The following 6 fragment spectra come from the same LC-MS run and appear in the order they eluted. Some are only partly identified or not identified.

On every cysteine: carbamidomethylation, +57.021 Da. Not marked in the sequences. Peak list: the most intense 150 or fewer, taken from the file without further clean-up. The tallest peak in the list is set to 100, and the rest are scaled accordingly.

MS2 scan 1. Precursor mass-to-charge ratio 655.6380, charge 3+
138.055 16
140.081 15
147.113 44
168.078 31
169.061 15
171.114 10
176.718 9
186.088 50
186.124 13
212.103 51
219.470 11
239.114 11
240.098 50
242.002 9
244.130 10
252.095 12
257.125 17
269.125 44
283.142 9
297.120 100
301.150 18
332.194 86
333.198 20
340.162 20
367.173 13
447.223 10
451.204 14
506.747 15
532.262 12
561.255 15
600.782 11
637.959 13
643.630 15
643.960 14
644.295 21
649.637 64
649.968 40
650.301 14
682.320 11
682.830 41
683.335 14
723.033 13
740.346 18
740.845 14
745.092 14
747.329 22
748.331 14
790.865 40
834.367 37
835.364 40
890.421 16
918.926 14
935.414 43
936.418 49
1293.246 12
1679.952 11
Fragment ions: y1 (147.113), b2-18 (168.078), b2-17 (169.061), b2 (186.088), GK internal (186.124), b3-18 (239.114), b3-17 (240.098), KD internal (244.130), b3 (257.125), b4-17 (297.120), N(deam)GK internal (301.150), y3 (332.194), y3 isotope (333.198), b5-18 (367.173), y4 (447.223), b10(2+) (451.204), b11-17(2+) (506.747), y10(2+) (532.262), y5 (561.255), b13-17(2+) (600.782), precursor-17(3+) (649.637), precursor-17(3+) isotope (649.968), precursor-17(3+) 2nd isotope (650.301), y13(2+) (682.320), y7 (747.329), y7 isotope (748.331), y8 (834.367), y8 isotope (835.364), y9 (935.414), y9 isotope (936.418)
ID: QGAGATN(deam)GKDKTSGENDGQK picked at isotope +1 (90%)
PTMs: deamidation on N7
Neutral mass: 1963.892 Da (M+1 peak)
Order not shown by the fragments: Q1-G2, G4-N7, G8-D10, G14-E15, G18-Q19

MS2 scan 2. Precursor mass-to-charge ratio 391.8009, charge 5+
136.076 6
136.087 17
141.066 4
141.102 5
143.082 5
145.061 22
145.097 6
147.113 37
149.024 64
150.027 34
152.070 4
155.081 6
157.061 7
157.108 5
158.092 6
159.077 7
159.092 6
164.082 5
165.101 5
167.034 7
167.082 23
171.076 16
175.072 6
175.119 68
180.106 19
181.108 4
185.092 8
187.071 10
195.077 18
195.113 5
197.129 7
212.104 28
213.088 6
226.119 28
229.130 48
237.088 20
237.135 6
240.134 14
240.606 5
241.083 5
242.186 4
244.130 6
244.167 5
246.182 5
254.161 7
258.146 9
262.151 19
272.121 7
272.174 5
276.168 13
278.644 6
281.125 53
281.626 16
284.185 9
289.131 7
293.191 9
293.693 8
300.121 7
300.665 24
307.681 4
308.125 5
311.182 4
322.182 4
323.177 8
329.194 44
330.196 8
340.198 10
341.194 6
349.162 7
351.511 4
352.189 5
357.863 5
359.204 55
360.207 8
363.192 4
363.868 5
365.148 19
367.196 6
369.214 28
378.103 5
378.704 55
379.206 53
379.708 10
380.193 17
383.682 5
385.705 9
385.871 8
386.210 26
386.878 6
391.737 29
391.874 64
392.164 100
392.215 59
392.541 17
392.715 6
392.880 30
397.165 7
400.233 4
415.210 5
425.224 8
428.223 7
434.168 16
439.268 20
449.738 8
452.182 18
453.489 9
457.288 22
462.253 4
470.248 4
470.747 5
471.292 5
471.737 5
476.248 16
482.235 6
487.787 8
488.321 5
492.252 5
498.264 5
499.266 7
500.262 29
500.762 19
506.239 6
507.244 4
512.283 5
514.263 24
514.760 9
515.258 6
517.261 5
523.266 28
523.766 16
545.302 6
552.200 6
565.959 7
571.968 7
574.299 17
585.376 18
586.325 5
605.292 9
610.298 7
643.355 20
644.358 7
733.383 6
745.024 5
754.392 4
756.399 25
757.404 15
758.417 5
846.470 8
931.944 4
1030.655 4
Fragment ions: a2 (145.061), y1-18 (157.108), y1-17 (158.092), y3(2+) (165.101), y1 (175.119), y2-18 (254.161), y2 (272.174), y3-18 (311.182), y6(2+) (322.182), y3 (329.194), y3 isotope (330.196), y7(2+) (378.704), y7(2+) isotope (379.206), y7(2+) 2nd isotope (379.708), y4 (457.288), y5 (586.325), y6 (643.355), y6 isotope (644.358), y7 (756.399), y7 isotope (757.404)
ID: DGQQGQTGLRGTP(ox)GEKGPR (40%)
Neutral mass: 1953.968 Da

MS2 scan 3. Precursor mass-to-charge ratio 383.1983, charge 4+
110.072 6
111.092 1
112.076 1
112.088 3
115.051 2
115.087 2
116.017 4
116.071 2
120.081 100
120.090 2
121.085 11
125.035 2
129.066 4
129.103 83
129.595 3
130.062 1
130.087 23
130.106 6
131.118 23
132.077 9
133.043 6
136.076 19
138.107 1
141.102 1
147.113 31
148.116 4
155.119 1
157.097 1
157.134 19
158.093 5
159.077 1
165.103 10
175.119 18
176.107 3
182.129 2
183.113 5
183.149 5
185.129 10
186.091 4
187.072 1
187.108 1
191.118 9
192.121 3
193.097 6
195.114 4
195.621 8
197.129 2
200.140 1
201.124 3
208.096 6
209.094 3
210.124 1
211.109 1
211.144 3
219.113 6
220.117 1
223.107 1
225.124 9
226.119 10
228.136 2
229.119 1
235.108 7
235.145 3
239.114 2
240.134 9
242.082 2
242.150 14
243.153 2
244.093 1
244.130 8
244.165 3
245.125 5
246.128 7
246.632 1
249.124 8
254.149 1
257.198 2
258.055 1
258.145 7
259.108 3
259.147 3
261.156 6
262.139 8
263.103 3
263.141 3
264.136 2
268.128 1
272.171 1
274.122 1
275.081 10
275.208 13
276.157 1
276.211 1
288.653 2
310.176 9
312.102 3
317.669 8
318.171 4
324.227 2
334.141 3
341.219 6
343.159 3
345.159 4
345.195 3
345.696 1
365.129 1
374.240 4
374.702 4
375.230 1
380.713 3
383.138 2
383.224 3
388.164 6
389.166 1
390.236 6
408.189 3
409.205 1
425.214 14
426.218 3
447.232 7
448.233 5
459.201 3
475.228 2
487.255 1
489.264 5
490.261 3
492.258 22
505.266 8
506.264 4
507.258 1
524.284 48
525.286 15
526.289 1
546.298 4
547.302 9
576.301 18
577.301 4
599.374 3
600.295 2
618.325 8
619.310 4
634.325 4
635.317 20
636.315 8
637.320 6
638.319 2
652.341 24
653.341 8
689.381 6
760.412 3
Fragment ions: imm R-17 (112.088), y1-18 (129.103), y1-17 (130.087), imm C(cam) (133.043), y1 (147.113), y1 isotope (148.116), a2 (183.149), b2 (211.144), y4-18(2+) (223.107), b4-17(2+) (240.134), y2-17 (244.130), y2 (261.156), y5(2+) (288.653), y6(2+) (345.195), y6(2+) isotope (345.696), y7(2+) (425.214), y5 (576.301), y5 isotope (577.301), b11(2+) (635.317), y6 (689.381)
ID: IPERGQCIIN(deam)SNK (50%) or IPERGQCIINSN(deam)K (45%)
These differ only in where the modification sits.
Neutral mass: 1528.764 Da

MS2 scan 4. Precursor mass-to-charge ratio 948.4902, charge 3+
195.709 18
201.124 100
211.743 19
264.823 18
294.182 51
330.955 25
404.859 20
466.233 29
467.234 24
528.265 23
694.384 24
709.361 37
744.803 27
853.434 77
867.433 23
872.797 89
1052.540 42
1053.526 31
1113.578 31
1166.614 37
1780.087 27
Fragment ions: a2 (201.124), y16(2+) (867.433), y19(2+) (1052.540), b11 (1166.614)
ID: EVDPQGLRTIGVITKLDLMDEGTDAR picked at isotope +1 (25%) or DLPPDTTLLDLQNNKITEIKDGDFK (25%)
The fragments do not clearly separate these candidates.
Neutral mass: 2842.449 Da (M+1 peak)

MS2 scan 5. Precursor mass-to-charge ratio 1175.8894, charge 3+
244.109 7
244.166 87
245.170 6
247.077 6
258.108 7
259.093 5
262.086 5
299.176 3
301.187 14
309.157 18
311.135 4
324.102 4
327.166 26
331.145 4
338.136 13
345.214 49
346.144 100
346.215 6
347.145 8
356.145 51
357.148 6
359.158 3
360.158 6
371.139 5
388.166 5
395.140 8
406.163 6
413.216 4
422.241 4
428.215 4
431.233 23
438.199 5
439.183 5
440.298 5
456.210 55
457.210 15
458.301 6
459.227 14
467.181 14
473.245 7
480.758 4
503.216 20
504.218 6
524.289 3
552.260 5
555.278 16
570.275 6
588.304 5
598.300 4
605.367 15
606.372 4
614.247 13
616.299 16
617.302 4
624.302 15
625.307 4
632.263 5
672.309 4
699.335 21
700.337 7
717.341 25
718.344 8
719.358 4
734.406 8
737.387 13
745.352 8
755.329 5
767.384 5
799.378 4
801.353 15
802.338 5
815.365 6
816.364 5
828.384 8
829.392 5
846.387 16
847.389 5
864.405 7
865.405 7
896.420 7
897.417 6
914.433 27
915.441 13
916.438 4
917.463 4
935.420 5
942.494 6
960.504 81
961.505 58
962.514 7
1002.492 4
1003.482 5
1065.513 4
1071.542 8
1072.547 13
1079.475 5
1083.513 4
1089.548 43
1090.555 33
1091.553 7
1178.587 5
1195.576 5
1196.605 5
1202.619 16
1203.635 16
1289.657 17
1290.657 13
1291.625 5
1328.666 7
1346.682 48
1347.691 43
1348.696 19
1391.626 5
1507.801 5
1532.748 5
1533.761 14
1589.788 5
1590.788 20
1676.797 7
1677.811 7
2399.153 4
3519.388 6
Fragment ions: GW internal (244.109), y2 (244.166), y2 isotope (245.170), MD internal (247.077), QE internal (258.108), EE internal (259.093), TC internal (262.086), PTQ-18 internal (309.157), CY internal (324.102), PTQ internal (327.166), EPE-18 internal (338.136), y3 (345.214), b3 (346.144), y3 isotope (346.215), b3 isotope (347.145), EPE internal (356.145), EPE internal isotope (357.148), TQE internal (359.158), MDL internal (360.158), CYA internal (395.140), EEF internal (406.163), a4 (431.233), PTQE internal (456.210), MDLP internal (457.210), y4 (458.301), b4 (459.227), y8(2+) (480.758), PEEF internal (503.216), PEEF internal isotope (504.218), y5 (605.367), y5 isotope (606.372), PEEFL internal (616.299), PEEFL internal isotope (617.302), PTQEPA internal (624.302), PTQEPA internal isotope (625.307), PEEFLT internal (717.341), PEEFLT internal isotope (718.344), y6 (734.406), b7-18 (767.384), b8-18 (896.420), b8-18 isotope (897.417), b8 (914.433), b8 isotope (915.441), b8 2nd isotope (916.438), y8-18 (942.494), y8 (960.504), y8 isotope (961.505), y8 2nd isotope (962.514), y9-18 (1071.542), y9-18 isotope (1072.547), y9 (1089.548), y9 isotope (1090.555), y9 2nd isotope (1091.553), b11-17 (1178.587), y10 (1202.619), y11 (1289.657), y11 isotope (1290.657), y12-18 (1328.666), y12 (1346.682), y12 isotope (1347.691), y12 2nd isotope (1348.696), y13 (1532.748), y13 isotope (1533.761), y14 (1589.788), y14 isotope (1590.788), y15 (1676.797), y15 isotope (1677.811)
ID: VMDLPTQEPALGTTCYASGWGSIEPEEFLTPK picked at isotope +1 (80%)
Neutral mass: 3524.646 Da (M+1 peak)

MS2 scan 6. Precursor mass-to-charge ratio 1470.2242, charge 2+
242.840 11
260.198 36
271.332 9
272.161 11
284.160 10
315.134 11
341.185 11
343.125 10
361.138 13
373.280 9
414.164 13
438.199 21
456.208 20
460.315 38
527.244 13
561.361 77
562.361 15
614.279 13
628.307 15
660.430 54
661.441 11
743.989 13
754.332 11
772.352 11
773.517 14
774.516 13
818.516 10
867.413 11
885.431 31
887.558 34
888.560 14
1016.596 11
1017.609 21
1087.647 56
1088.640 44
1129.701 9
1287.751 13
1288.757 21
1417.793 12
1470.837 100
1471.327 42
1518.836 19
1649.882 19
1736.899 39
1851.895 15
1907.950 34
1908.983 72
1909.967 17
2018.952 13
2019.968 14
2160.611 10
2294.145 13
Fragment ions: none made
ID: no confident match
Neutral mass: 2938.434 Da

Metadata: The analysed material came from Homo sapiens. Proteins were proteolysed with trypsin. Setup: Q Exactive, HCD.